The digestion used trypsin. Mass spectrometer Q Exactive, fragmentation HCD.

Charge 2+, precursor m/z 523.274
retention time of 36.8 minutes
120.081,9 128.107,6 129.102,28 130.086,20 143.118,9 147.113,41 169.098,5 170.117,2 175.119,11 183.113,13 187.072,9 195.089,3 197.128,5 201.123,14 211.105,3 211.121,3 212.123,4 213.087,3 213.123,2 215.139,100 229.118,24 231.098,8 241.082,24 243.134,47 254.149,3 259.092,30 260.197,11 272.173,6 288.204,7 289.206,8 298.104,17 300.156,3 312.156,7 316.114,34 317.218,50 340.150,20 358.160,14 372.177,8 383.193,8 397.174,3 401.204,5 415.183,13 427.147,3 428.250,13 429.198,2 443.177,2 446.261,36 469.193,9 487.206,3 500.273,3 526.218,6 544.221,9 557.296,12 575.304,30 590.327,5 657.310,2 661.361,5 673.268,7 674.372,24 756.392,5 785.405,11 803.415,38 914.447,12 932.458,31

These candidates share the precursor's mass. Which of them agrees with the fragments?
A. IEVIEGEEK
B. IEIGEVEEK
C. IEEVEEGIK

IEEVEEGIK, candidate C. Matches (b and y ions) = 4 for A, 4 for B and 10 for C.

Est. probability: 0.99
Peak annotations:
a2 215.139
y3 317.218
b2 243.134
y1 147.113
y7 803.415
y4 446.261
int(EEG) 316.114
y8 932.458
y5 575.304
int(EE) 259.092
y1-H2O 129.102
int(EE-H2O) 241.082
int(EV) 229.118
y6 674.372
int(EEV-H2O) 340.150
y1-NH3 130.086
int(EEG-H2O) 298.104
int(EV-CO) 201.123
int(EEV) 358.160
int(VEEG) 415.183
y4-H2O 428.250
y8-H2O 914.447
y5-H2O 557.296
y7-H2O 785.405
y2 260.197
int(EG) 187.072
int(EE-CO) 231.098
b3 372.177
int(EGI) 300.156
int(EEVE) 487.206
int(EEGI) 429.198